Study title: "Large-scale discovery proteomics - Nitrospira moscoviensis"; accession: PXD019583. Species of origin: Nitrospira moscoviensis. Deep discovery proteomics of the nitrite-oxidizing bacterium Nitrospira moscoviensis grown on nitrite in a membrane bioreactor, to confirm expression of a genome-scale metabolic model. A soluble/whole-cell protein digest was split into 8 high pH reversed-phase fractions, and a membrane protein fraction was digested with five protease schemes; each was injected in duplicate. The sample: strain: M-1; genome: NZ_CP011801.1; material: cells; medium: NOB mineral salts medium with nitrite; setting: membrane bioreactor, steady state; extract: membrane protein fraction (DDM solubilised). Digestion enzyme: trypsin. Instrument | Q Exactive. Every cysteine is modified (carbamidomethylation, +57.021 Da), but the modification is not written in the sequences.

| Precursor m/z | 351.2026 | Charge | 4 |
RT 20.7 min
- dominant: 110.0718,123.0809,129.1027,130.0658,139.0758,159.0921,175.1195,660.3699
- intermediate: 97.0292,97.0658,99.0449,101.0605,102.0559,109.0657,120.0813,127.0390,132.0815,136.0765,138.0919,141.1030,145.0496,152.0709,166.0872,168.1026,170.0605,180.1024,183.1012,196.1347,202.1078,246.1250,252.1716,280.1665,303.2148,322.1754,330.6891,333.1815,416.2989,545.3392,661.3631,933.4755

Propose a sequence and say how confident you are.
1) NIKLSWDEIKR [99%]

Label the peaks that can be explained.
102.0559 imm(E) | 159.0921 imm(W) | 175.1195 y1 | 303.2148 y2 | 322.1754 y5-NH3^2 | 330.6891 y5^2 | 416.2989 y3 | 545.3392 y4 | 660.3699 y5 | 933.4755 y7

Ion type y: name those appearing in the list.
y1, y2, y3, y4, y5 and y7.

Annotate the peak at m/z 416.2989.
For m/z 416.2989, the assignment is y3: the last 3 residues (IKR), charge 1+.

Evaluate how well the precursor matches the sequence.
The m/z should be 351.2017 in theory, so the error is +2.6 ppm.

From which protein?
Putative Nitrite oxidoreductase, alpha subunit (NITMOv2_4538, A0A0K2GJY5), residues 885 to 895.